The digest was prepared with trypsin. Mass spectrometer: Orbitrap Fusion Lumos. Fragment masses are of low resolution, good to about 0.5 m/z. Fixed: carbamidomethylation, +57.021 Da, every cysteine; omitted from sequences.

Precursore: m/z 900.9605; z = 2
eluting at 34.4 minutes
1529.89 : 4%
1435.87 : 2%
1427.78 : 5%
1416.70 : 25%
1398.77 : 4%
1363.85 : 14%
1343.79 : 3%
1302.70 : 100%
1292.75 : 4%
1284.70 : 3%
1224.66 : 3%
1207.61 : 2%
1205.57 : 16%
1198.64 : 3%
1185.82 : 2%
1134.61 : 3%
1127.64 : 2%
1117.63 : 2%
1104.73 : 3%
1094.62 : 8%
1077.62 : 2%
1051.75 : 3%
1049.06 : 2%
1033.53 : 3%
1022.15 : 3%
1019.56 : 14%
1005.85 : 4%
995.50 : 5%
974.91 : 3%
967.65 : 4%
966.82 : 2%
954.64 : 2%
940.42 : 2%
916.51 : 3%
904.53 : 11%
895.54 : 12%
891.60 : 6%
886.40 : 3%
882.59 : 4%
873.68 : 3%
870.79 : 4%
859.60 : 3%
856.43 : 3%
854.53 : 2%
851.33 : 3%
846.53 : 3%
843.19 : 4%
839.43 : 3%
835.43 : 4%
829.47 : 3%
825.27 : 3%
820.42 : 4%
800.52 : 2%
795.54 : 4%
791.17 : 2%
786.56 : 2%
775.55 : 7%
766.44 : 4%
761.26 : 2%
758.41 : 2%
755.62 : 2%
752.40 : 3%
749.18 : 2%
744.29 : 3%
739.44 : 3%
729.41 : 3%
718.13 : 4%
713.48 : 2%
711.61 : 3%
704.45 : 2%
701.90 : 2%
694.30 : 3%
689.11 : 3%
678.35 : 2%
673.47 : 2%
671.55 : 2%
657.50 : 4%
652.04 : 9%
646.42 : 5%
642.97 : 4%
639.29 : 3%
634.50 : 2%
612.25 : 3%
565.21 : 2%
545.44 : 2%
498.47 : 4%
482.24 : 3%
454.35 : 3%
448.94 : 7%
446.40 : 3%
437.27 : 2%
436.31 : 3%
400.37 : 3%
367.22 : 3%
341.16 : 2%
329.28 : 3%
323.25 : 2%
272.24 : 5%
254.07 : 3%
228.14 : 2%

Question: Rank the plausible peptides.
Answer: VATLNPWDEETVTAVR 99%

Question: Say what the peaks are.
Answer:
272.24  b(3)+
367.22  b(4)-H2O+
446.40  y(4)+
482.24  b(5)-NH3+
545.44  y(5)+
646.42  y(6)+
652.04  y(11)++
775.55  y(7)+
904.53  y(8)+
1019.56  y(9)+
1127.64  a(10)+
1205.57  y(10)+
1284.70  y(11)-H2O+
1302.70  y(11)+
1398.77  y(12)-H2O+
1416.70  y(12)+
1529.89  y(13)+